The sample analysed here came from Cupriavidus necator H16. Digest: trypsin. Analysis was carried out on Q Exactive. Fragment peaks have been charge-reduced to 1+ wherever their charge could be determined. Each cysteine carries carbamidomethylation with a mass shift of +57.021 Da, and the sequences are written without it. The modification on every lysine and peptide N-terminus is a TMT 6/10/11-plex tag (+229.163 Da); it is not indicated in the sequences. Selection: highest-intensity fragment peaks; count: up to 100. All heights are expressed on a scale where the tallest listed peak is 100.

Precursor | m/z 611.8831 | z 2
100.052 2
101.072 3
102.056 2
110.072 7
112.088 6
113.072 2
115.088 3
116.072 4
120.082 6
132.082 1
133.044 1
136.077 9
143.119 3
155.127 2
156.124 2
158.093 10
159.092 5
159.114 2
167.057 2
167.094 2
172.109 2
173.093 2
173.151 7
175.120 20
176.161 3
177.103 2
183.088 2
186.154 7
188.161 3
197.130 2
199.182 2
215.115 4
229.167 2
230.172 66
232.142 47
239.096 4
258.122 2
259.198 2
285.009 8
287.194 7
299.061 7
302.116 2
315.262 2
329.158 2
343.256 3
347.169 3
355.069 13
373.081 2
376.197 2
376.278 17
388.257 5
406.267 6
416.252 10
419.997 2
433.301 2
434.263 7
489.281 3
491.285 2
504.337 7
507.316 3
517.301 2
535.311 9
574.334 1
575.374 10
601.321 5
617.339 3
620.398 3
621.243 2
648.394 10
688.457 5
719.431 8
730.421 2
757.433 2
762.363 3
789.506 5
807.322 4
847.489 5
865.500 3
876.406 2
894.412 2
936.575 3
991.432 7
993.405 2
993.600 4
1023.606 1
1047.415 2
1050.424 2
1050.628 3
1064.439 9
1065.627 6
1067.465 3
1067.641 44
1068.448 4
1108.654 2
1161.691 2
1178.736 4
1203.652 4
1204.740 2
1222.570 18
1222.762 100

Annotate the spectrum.
1222.762 = p, 230.172 = cleaved tag, 376.278 = y1, 416.252 = b2-H2O, 575.374 = y3, 648.394 = b4, 535.311 = b3, 719.431 = b5, 504.337 = y2, 434.263 = b2, 287.194 = b1, 120.082 = immonium F, 406.267 = a2, 847.489 = b6, 789.506 = y5, 688.457 = y4, 620.398 = a4, 101.072 = immonium Q, 936.575 = y6, 507.316 = a3, 259.198 = a1, 517.301 = b3-H2O

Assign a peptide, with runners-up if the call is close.
1. GFTLAQK (confident, 99%)

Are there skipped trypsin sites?
It has none.